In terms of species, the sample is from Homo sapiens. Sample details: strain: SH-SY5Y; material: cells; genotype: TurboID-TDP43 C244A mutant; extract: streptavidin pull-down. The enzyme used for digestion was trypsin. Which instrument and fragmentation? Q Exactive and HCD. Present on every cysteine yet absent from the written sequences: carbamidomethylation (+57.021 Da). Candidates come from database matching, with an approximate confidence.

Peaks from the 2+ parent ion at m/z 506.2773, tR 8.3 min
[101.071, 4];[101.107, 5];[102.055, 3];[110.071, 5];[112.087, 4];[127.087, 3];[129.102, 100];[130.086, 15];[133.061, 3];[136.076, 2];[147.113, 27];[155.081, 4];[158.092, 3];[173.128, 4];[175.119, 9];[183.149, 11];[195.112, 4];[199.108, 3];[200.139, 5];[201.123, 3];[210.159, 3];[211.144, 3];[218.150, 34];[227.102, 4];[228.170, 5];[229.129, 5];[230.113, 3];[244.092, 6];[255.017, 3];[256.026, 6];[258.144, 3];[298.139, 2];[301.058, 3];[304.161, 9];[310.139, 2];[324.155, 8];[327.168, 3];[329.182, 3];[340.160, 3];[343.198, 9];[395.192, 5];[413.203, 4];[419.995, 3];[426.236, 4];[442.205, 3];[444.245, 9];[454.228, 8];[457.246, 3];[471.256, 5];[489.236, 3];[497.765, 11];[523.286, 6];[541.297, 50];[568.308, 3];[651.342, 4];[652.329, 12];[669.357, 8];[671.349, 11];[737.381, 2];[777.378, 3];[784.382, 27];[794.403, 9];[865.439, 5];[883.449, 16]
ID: KVDQPPEAK, 99%
Formula: C44H74N12O15
Monoisotopic mass: 1010.5397 Da
Intensity explained: 79%
Species: Homo sapiens
Neutral mass: 1010.540 Da
Peak labels: 101.071 -> Imm-Q, 101.107 -> a1, 102.055 -> Imm-E, 129.102 -> y1-H2O, 130.086 -> y1-NH3, 147.113 -> y1, 195.112 -> int. PP, 199.108 -> int. PE-CO, 200.139 -> y2-H2O, 201.123 -> y2-NH3, 210.159 -> b2-H2O, 211.144 -> b2-NH3, 218.150 -> y2, 227.102 -> int. PE, 228.170 -> b2, 244.092 -> int. DQ, 298.139 -> int. PEA, 324.155 -> int. PPE, 329.182 -> y3-H2O, 343.198 -> b3, 395.192 -> int. PPEA, 426.236 -> y4-H2O, 444.245 -> y4, 454.228 -> b4-NH3, 471.256 -> b4, 497.765 -> precursor-NH3(2+), 523.286 -> y5-H2O, 541.297 -> y5, 568.308 -> b5, 651.342 -> y6-H2O, 652.329 -> y6-NH3, 669.357 -> y6, 777.378 -> b7-NH3, 784.382 -> y7, 794.403 -> b7, 865.439 -> b8, 883.449 -> y8